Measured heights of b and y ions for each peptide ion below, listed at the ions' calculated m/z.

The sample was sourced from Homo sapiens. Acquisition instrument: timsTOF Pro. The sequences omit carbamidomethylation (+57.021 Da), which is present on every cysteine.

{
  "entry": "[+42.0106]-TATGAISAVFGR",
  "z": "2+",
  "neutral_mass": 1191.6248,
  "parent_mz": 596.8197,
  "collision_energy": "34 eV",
  "mz": [444.209,557.293,636.346,749.430,820.468,1049.574],
  "abundance": [999,839,733,924,957,361],
  "annotation": ["b5","b6","y6","y7","y8","y11"]
}

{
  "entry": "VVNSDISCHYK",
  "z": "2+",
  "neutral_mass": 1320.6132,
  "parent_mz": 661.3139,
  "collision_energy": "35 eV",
  "mz": [447.235,515.246,694.298,807.382,875.393,922.409,1009.441,1123.484],
  "abundance": [475,296,999,310,331,186,317,475],
  "annotation": ["y3","b5","y5","y6","b8","y7","y8","y9"]
}

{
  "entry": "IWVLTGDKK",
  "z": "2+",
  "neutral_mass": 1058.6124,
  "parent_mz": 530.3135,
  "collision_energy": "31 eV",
  "mz": [275.208,300.171,390.235,399.239,447.256,512.323,548.304,661.388,760.456,946.536],
  "abundance": [226,291,153,85,181,148,233,244,999,28],
  "annotation": ["y2","b2","y3","b3","y4","b4","y5","y6","y7","y8"]
}